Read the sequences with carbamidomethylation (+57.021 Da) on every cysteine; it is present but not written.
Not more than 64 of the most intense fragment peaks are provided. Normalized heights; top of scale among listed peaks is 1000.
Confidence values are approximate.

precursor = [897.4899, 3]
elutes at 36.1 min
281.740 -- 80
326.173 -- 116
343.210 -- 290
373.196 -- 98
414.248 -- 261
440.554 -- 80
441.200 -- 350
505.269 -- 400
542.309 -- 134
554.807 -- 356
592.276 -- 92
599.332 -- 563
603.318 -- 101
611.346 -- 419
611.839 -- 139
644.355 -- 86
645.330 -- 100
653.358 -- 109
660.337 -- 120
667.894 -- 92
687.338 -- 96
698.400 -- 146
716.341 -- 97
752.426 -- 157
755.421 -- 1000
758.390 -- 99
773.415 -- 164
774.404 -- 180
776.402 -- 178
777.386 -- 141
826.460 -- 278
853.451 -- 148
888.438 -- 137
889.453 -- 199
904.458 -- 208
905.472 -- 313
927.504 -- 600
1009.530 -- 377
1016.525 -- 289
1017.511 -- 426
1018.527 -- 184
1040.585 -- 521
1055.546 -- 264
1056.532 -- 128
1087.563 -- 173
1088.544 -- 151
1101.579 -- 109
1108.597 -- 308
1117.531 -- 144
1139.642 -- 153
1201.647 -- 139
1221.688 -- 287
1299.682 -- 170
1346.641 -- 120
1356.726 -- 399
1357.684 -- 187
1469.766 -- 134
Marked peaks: 343.210 [y3 +PAR], 414.248 [y4 +A], 542.309 [y5 +Q], 599.332 [y6 +G], 698.400 [y7 +V], 755.421 [y8 +G], 826.460 [y9 +A], 927.504 [y10 +T], 1040.585 [y11 +L], 1139.642 [y12 +V], 1299.682 [y13 +C], 1356.726 [y14 +G], 1469.766 [y15 +L], 653.358 [b7], 752.426 [b8 +V], 1009.530 [b10 +QE], 505.269 [b10++], 1108.597 [b11 +V], 554.807 [b11++], 1221.688 [b12 +I], 611.346 [b12++], 667.894 [b13++ +L], 776.402 [b15++ +GC]
Ranked matches:
1. AGVKPEAVQEVILGCVLTAGVGQAPAR	0.99
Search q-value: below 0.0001
From protein: acetyl-CoA C-acetyltransferase (MXAN_3791, Q1D5V0)
Protein positions: 42-68
Protein's organism: Myxococcus xanthus
Order not shown by the fragments: A1-A7, Q9-E10, P25-R27

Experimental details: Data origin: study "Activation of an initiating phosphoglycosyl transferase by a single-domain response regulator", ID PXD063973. Species of origin: Myxococcus xanthus DK 1622. The sample: strain: DK1622 background; material: cells. The digestion used trypsin. For these measurements the instrument was Orbitrap Exploris 480 and fragmentation was done by HCD.